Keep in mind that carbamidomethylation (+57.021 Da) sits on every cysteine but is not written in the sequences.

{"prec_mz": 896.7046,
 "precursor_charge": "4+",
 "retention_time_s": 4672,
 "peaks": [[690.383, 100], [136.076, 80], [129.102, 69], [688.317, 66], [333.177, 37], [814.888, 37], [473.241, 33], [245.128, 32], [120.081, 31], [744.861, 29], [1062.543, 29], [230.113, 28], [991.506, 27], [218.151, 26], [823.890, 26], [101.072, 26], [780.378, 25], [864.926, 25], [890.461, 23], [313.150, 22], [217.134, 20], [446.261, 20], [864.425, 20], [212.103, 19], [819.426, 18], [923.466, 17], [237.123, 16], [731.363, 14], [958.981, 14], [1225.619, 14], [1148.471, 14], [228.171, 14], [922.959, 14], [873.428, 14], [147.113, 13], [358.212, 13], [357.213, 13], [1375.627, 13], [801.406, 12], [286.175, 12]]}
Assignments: 147.113 is y1 | 218.151 is y2 | 333.177 is y3 | 446.261 is y4 | 690.383 is y6 | 819.426 is y7 | 890.461 is y8 | 991.506 is y9 | 1062.543 is y10 | 1225.619 is y11 | 228.171 is b2 | 1375.627 is b11 | 688.317 is b11^2 | 744.861 is b12^2 | 780.378 is b13^2 | 823.890 is b14^2 | 873.428 is b15^2 | 922.959 is b16^2 | 129.102 is y1-H2O | 801.406 is y7-H2O | 814.888 is b14-H2O^2 | 864.425 is b15-H2O^2 | 212.103 is int. TQ-H2O | 217.134 is int. PF-CO | 230.113 is int. TQ | 245.128 is int. PF | 286.175 is int. SVV | 357.213 is int. KVE | 358.212 is int. PFI | 473.241 is int. PFID | 101.072 is immonium Q | 120.081 is immonium F | 136.076 is immonium Y | 864.926 is b15-H2O^2 M+1 | 923.466 is b16^2 M+1
Best candidate: VKVENHYDFQDIASVVALTQTYATAEPFIDAK
Posterior probability: 99%
Chemical formula: C163H247N39O52 | Precursor mass error: +0.3 ppm | Backbone bonds with an ion: 17 of 31 | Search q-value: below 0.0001 | Source protein: Synapsin-2 (Syn2, Q64332) | Protein positions: 281-312 | Species: Mus musculus | Neutral mass: 3582.789 Da | Residues whose order the peaks leave open: V1-K2, V3-D11, A17-T21, P27-F28

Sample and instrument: The sample originates from Mus musculus. Conditions of this sample: strain: C57BL/6J; material: hippocampus; time: 7 days after status epilepticus induction. Proteins were subjected to digestion with trypsin. Measured on Q Exactive.